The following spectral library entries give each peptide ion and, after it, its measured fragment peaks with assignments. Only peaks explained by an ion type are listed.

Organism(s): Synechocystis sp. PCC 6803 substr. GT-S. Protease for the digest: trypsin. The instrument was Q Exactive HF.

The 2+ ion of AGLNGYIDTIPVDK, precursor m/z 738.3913
[136.076,7%] "immonium Y";
[147.113,5%] "y1";
[172.072,3%] "int(NG)";
[197.128,4%] "int(PV)";
[228.134,6%] "int(LN)";
[242.150,9%] "b3";
[262.139,14%] "y2";
[285.155,4%] "int(GLN)";
[312.153,6%] "int(PVD)";
[330.165,3%] "int(IDT)";
[335.134,7%] "int(NGY)";
[339.164,3%] "b4-NH3";
[356.193,6%] "b4";
[361.208,3%] "y3";
[396.187,10%] "b5-NH3";
[413.216,3%] "b5";
[440.252,4%] "y4-H2O";
[458.260,100%] "y4";
[548.282,3%] "a6";
[559.252,8%] "b6-NH3";
[571.344,5%] "y5";
[576.279,3%] "b6";
[729.883,3%] "precursor-NH3^2";
[787.418,25%] "y7";
[887.423,3%] "b9-H2O";
[888.414,3%] "b9-NH3";
[900.503,31%] "y8";
[1063.567,9%] "y9";
[1120.587,14%] "y10";
[1234.631,9%] "y11"
P(correct): 99%

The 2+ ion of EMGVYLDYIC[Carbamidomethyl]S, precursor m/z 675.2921
[104.053,6%] "immonium M";
[106.050,15%] "y1";
[133.043,56%] "immonium C(cam)";
[136.076,30%] "immonium Y";
[233.095,8%] "a2";
[248.070,23%] "y2-H2O";
[266.080,100%] "y2";
[318.111,8%] "b3";
[379.165,7%] "y3";
[392.182,26%] "int(YLD)";
[399.169,16%] "b4-H2O";
[417.179,6%] "b4";
[555.245,7%] "int(YLDY)";
[562.229,12%] "b5-H2O";
[808.363,15%] "b7";
[971.416,8%] "b8"
P(correct): 99%